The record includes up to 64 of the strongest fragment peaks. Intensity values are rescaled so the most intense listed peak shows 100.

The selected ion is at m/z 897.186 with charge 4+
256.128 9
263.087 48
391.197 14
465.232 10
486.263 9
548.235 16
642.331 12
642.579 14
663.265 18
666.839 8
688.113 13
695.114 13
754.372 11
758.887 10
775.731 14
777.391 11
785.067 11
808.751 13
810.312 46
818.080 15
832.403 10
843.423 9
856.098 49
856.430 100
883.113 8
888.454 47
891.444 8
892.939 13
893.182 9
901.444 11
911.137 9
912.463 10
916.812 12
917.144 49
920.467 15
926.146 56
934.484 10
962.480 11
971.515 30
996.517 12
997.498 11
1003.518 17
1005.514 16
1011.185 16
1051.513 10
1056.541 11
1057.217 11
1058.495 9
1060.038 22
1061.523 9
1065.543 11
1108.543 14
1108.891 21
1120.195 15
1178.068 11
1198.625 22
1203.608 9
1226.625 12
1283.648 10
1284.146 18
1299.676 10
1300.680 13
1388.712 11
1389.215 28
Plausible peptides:
#1 IRTKPFPWGDGNHTLFHNPHVNPLPTGYEDE: high
Mods: none; Elemental formula: C164H233N45O47; Calculated monoisotopic mass: 3584.7225 Da; Explained intensity: 55%; Backbone bonds with an ion: 12 of 30; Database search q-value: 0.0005; Neutral mass: 3584.715 Da
Ion assignments:
256.128  PTG internal
263.087  y2
548.235  PTGYE internal
663.265  PTGYED internal
785.067  b20+++
810.312  y7
818.080  b21+++
856.098  b22+++
856.430  b22+++ 13C
888.454  b23+++
892.939  parent-NH3++++
893.182  parent-NH3++++ 13C
926.146  b24+++
934.484  b16++
1011.185  b27+++
1051.513  b18-NH3++
1060.038  b18++
1065.543  b28+++
1108.543  b19++
1198.625  b10
1226.625  b21++
1283.648  b22++
1284.146  b22++ 13C
1388.712  b24++
1389.215  b24++ 13C

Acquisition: Organisms in this study: Homo sapiens and Mus musculus. Digestion: trypsin. Data were collected on Q Exactive.